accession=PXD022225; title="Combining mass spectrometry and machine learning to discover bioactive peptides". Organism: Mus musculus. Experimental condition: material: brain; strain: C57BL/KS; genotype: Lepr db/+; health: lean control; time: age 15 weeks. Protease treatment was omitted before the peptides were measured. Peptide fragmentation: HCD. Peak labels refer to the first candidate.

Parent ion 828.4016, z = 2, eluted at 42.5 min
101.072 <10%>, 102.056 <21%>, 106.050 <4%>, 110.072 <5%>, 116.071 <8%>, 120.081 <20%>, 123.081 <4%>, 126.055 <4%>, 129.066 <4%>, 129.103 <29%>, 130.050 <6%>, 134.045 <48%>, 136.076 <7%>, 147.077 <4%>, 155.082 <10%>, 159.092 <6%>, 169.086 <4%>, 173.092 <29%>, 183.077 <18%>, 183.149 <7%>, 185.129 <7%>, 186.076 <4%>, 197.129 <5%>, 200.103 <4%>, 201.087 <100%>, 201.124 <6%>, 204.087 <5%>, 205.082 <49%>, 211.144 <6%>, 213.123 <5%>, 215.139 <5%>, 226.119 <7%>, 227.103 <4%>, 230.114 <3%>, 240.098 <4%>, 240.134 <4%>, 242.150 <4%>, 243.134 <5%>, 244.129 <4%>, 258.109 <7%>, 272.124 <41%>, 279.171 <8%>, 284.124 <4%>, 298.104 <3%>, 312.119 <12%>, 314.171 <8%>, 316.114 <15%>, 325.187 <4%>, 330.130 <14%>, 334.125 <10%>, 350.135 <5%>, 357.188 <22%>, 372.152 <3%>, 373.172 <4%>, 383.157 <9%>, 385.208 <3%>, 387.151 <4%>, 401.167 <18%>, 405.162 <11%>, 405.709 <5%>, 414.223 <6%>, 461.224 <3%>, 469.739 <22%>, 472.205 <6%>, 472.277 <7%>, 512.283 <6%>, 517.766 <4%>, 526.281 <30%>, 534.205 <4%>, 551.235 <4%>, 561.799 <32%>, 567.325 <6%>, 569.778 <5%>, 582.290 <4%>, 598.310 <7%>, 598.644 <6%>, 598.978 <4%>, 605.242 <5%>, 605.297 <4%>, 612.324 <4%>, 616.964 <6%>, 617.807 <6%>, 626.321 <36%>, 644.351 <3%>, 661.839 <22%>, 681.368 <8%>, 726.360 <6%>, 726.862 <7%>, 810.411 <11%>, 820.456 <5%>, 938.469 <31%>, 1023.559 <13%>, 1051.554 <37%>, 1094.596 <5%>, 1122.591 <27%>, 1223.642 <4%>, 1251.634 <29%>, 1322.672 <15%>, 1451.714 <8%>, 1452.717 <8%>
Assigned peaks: 101.072 imm Q; 102.056 imm E; 134.045 y1+; 173.092 a2+; 183.077 b2-H2O+; 183.149 internal PL-CO; 185.129 internal IA; 201.087 b2+; 205.082 y2+; 211.144 internal PL; 230.114 internal EQ-CO; 240.098 internal EQ-H2O; 242.150 internal QI; 258.109 internal EQ; 272.124 internal AEA; 312.119 internal EAE-H2O; 314.171 internal IAE; 316.114 y3-H2O+; 325.187 internal PLN; 330.130 internal EAE; 334.125 y3+; 357.188 b3+; 372.152 internal NEQ; 385.208 internal IAEA; 387.151 y4-H2O+; 401.167 internal AEAE; 405.162 y4+; 405.709 b7++; 461.224 b8-NH3++; 469.739 b8++; 517.766 b9-NH3++; 526.281 b9++; 534.205 y5+; 561.799 b10++; 567.325 b5+; 582.290 internal PLNEQ; 605.242 y6+; 617.807 b11-NH3++; 626.321 b11++; 661.839 b12++; 681.368 b6+; 726.360 b13++; 726.862 b13++ isotope; 810.411 b7+; 938.469 b8+; 1023.559 a9+; 1051.554 b9+; 1094.596 a10+; 1122.591 b10+; 1223.642 a11+; 1251.634 b11+; 1322.672 b12+; 1451.714 b13+; 1452.717 b13+ isotope
Assignment: AERPLNEQIAEAEAD [almost certain, 99%]
Elemental formula: C68H110N20O28
Calculated mass: 1654.7798 Da
Mass error: +5.3 ppm
Matched intensity: 76%
Backbone bonds with an ion: 12 of 14
Source protein: Secretogranin-3 (Scg3, P47867)
Residues whose order the peaks leave open: A1-E2, P4-L5